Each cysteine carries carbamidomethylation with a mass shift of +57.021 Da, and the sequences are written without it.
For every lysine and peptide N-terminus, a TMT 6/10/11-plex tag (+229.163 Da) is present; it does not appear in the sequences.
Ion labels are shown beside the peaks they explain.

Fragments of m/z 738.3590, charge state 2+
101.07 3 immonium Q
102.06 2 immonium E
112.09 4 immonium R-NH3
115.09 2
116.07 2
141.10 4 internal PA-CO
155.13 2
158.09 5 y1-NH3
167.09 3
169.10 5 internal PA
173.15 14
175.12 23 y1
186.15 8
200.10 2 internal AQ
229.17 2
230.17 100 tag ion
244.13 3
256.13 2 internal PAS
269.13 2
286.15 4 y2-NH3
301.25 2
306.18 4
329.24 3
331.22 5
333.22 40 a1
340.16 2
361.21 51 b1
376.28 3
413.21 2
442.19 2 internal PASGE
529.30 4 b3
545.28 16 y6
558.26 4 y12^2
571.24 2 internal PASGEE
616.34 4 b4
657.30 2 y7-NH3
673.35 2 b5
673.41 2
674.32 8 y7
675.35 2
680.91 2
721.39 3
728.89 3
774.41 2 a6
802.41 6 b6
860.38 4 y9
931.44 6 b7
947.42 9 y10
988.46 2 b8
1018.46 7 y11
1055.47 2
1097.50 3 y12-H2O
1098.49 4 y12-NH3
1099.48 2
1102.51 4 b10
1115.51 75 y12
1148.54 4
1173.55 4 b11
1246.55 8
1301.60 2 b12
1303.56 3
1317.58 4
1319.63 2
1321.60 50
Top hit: MPASGEEGGGAQR [firm]
Theoretical neutral mass: 1474.7037 Da
Mass error: -0.2 ppm
Explained intensity: 74%
Source protein: Tol-Pal system protein TolB (tolB, Q0K7W5)
Residues: 341-353

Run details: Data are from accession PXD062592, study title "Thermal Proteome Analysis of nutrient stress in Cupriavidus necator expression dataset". The sample was sourced from Cupriavidus necator H16. Sample conditions: strain: H16; material: cells. Enzymatic digestion was performed using trypsin. Source instrument: Q Exactive. Where isotope peaks gave a fragment's charge, it was converted to its singly charged m/z.